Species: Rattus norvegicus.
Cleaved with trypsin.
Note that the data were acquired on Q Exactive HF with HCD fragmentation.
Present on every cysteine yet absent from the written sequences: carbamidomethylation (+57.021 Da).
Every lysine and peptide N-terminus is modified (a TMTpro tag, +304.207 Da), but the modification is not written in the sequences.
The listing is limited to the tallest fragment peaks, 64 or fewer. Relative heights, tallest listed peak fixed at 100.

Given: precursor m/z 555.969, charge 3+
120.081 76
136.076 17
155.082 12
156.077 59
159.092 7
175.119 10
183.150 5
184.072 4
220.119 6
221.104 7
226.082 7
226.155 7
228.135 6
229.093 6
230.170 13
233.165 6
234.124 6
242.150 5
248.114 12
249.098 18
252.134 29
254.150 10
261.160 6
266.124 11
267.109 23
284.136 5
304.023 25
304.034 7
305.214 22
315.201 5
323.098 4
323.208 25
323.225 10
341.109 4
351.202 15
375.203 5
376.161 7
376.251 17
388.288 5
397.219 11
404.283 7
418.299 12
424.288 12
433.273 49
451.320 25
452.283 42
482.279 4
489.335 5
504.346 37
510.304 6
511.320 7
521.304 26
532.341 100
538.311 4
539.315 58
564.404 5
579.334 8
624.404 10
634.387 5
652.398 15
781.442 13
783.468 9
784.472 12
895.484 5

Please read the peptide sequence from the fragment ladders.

Taking the precursor at m/z 555.969 with its charge of 3+, we get a neutral mass of 1664.885 Da.

y series (read from the C-terminus; start 19.018, water plus a proton):
y1 156.077: +137.059 = H
y2 284.136: +128.059 = Q
y3 397.219: +113.083 = L/I
y4 510.304: +113.085 = L/I
Last y ion to whole peptide (MH+): 1155.59 = an unread stretch

b ladder as read from the N-terminus, with a proton (1.007) as the base:
b1 452.283: +451.276 = F with the terminal +304.21
b2 539.315: +87.032 = S
b3 652.398: +113.083 = L/I
b4 781.442: +129.044 = E
b5 895.484: +114.042 = N

b 895.484 plus y 510.304 differs from the neutral mass plus two protons by 261.11 = possibly F + N (order not shown)

Partial sequence: FSLEN(261.11 Da)LLQH. Any L could be I.

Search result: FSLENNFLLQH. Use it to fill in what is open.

261.11 Da is NF, whose residues add up to 261.111.
Total: 1664.885 Da calculated, 1664.885 Da from the precursor.

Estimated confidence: high
Matched peaks: 156.077 (y1 +H), 284.136 (y2 +Q), 397.219 (y3 +L), 510.304 (y4 +L), 452.283 (b1 +F), 539.315 (b2 +S), 652.398 (b3 +L), 781.442 (b4 +E), 895.484 (b5 +N), 266.124 (y2-H2O), 267.109 (y2-NH3), 521.304 (b2-H2O), 634.387 (b3-H2O), 424.288 (a1), 511.320 (a2), 624.404 (a3), 375.203 (int NFL), 376.161 (int NNF), 120.081 (imm. F), 305.214 (tag ion)